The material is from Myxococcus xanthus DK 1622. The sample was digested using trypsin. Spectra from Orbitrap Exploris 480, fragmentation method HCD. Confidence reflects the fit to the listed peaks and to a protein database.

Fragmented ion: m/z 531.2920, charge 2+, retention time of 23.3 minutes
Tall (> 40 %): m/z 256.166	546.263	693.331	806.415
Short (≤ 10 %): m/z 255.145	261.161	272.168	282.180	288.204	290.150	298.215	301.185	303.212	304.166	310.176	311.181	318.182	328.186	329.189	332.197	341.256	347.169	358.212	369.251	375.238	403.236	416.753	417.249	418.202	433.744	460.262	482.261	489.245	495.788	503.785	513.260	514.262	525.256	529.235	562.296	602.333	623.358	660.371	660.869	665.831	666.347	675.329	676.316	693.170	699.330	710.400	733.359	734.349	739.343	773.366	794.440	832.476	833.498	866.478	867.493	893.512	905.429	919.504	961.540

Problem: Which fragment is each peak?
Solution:
y4 418.202
y5 489.245
y6 546.263
y7 693.331
y7^2+ 347.169
y8 806.415
y9 919.504
y9^2+ 460.262
b3 256.166
b4 369.251
y6-NH3 529.235
y7-H2O 675.329
y7-NH3 676.316
a4 341.256
internal LF 261.161
internal AIL 298.215
internal LFG 318.182

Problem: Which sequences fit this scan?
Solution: AAILFGAGDAR [0.99]

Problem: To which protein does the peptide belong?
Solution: TPR domain protein (MXAN_1948, Q1DAY7), residues 1208 to 1218.